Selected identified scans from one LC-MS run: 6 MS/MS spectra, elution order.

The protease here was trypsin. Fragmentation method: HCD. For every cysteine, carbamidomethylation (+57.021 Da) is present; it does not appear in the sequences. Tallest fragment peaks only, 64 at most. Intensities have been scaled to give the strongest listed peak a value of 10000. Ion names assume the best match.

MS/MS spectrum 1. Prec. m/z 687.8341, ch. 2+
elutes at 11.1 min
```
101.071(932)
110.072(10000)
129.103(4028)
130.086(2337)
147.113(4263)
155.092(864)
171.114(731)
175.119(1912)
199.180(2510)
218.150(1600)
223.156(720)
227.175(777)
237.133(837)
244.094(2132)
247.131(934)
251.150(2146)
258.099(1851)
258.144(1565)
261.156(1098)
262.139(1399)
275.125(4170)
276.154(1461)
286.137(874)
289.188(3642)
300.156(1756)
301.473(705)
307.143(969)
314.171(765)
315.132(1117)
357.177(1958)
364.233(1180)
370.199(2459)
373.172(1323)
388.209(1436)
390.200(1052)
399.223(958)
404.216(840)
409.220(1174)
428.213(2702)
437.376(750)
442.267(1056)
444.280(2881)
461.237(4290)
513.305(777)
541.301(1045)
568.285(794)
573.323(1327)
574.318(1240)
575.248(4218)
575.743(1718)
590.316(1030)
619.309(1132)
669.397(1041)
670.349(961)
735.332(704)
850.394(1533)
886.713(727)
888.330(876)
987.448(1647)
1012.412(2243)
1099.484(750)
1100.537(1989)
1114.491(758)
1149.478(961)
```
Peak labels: y1 +K (147.113), y2 +E (276.154), y3 +N (390.200), y5 +SL (590.316), y7 +EM (850.394), y8 +H (987.448), y9 +L (1100.537), y10 2+ +H (619.309), b2 +HH (275.125), b3 +L (388.209), y1-H2O (129.103), y1-NH3 (130.086), y2-H2O (258.144), y3-NH3 (373.172), b3-H2O (370.199), a2 (247.131), internal-LNE (357.177), immonium H (110.072)
Peptide candidates:
* HHLHEMSLNEK - secure, 99%
Elemental formula: C58H91N19O18S | Cleavages seen: 8 of 10 | Precursor neutral mass: 1373.654 Da

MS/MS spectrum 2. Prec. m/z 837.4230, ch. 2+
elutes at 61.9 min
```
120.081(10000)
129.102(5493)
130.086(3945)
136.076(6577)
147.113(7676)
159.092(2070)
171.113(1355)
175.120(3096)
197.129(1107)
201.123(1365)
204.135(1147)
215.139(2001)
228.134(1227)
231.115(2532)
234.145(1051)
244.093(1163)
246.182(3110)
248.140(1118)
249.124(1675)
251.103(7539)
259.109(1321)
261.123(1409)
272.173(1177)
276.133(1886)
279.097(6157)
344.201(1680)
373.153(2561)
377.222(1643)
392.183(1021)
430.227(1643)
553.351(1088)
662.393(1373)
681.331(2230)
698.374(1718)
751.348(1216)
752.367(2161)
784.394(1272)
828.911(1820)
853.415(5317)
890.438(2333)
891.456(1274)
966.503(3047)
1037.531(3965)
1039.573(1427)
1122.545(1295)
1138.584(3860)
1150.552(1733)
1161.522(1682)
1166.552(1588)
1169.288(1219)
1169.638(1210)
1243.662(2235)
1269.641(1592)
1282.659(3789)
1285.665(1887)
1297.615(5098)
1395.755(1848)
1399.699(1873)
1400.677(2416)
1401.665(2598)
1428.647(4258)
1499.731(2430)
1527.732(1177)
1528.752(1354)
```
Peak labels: y1 +K (147.113), y2 +V (246.182), y3 +M (377.222), y6 +PYF (784.394), y8 +VR (1039.573), y10 +NE (1282.659), y11 +L (1395.755), y11 2+ (698.374), b2 +DY (279.097), b3 +L (392.183), b7 (890.438), b9 +PY (1150.552), b10 +F (1297.615), b11 +M (1428.647), b12 +V (1527.732), y1-H2O (129.102), y1-NH3 (130.086), a2 (251.103), a12 (1499.731), parent-NH3 2+ (828.911), internal-LN (228.134), internal-MV (231.115), internal-NE (244.093), internal-PY (261.123), immonium F (120.081), immonium Y (136.076)
Peptide candidates:
* DYLNEVRPYFMVK - secure, 99%
Elemental formula: C78H116N18O21S | Cleavages seen: 8 of 12 | Precursor neutral mass: 1672.831 Da

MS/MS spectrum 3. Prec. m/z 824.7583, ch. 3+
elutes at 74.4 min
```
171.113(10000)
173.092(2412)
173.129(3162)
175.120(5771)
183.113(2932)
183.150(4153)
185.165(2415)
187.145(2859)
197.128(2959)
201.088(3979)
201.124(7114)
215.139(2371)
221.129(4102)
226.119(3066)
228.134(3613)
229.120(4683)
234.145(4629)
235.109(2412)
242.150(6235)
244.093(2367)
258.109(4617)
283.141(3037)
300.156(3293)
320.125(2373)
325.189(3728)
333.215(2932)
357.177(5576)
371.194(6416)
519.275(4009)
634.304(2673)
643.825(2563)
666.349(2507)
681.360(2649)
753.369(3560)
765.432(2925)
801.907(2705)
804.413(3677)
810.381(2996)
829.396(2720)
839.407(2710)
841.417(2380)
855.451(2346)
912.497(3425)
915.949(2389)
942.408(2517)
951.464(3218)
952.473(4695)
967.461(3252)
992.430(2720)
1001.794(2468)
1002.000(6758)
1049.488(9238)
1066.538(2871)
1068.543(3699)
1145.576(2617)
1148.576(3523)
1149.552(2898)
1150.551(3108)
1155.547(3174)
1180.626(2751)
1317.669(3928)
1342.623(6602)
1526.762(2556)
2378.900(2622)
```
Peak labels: y2 +SK (234.145), y3 +V (333.215), y5 +GE (519.275), y6 +D (634.304), y8 +GI (804.413), y11 +GGM (1049.488), y12 +V (1148.576), y14 +GH (1342.623), y16 2+ +FL (801.907), y18 2+ +VE (915.949), y19 2+ +A (951.464), y20 2+ +T (1002.000), b2 +LG (171.113), b3 +A (242.150), b4 +E (371.194), internal-GAE (258.109), internal-AEV (300.156), internal-GAEV (357.177)
Peptide candidates:
* LGAEVTAVEFLGHVGGMGIDGEVSK - secure, 99%
Elemental formula: C108H174N28O36S | Cleavages seen: 15 of 24 | Precursor neutral mass: 2471.253 Da

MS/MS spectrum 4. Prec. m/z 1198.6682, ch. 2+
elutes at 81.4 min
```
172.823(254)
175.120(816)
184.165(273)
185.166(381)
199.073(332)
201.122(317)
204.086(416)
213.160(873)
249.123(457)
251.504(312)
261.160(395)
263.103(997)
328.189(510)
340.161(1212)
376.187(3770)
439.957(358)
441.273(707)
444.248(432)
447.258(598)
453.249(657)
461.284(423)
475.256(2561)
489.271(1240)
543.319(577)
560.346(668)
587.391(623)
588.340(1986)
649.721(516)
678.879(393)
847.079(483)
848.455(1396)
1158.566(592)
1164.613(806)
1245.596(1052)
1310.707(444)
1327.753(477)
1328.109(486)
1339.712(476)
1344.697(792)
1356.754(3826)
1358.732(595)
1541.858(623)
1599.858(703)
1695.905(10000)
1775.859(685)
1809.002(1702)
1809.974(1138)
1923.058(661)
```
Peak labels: y1 +R (175.120), y5 (587.391), y13 (1356.754), y13 2+ (678.879), y17 (1695.905), y17 2+ (848.455), y18 +L (1809.002), b2 +FD (263.103), b3 +I (376.187), b4 +V (475.256), b5 +I (588.340), y13-NH3 (1339.712), a4 (447.258), a5 (560.346), internal-IV-CO (185.166), internal-SL (201.122), internal-IV (213.160), internal-DIV (328.189), internal-PGGQ (340.161), internal-DIVI (441.273)
Peptide candidates:
* FDIVILPGGQPGSNTLAESLLVR - probable, 90%
Elemental formula: C108H178N28O33 | Cleavages seen: 8 of 22 | Precursor neutral mass: 2395.322 Da

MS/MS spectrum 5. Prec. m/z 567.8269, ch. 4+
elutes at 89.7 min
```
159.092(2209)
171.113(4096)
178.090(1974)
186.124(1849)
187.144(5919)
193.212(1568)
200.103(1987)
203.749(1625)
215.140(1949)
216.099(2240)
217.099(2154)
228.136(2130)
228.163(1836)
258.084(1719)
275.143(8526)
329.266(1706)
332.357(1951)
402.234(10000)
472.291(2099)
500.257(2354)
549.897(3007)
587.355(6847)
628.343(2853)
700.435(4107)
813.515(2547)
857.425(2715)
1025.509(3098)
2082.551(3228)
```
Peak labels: y4 (402.234), y6 +GK (587.355), y7 +I (700.435), y8 +L (813.515), b2 +LG (171.113), b11 2+ (628.343), y2-H2O (186.124)
Peptide candidates:
* LGLFNAEFHLLEALIGKPTGK - probable, 90%
Elemental formula: C107H170N26O28 | Cleavages seen: 6 of 20 | Precursor neutral mass: 2267.278 Da

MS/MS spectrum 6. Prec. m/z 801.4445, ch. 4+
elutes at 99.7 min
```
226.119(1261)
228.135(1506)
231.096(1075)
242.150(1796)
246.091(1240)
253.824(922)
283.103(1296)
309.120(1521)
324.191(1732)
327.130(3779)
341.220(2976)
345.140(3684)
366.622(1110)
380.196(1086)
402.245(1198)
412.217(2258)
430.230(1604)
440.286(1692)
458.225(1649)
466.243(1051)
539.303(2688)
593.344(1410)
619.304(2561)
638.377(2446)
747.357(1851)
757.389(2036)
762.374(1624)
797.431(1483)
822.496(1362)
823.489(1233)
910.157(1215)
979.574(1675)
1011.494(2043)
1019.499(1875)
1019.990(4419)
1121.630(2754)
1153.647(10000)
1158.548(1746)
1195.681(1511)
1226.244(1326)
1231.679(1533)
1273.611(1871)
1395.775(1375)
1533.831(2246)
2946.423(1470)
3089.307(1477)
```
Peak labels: y3 +NLR (402.245), y4 +H (539.303), y5 +V (638.377), y7 +AL (822.496), y10 +PSF (1153.647), y12 +EI (1395.775), y20 2+ (1121.630), b2 +ET (231.096), b3 +N (345.140), b4 +I (458.225), b3-H2O (327.130), a4 (430.230), internal-NIL (341.220), internal-LHE (380.196)
Peptide candidates:
* ETNILATAFNNGVIVLHEIPSFALVHNLR - probable, 90%
Elemental formula: C146H232N40O41 | Cleavages seen: 10 of 28 | Precursor neutral mass: 3201.749 Da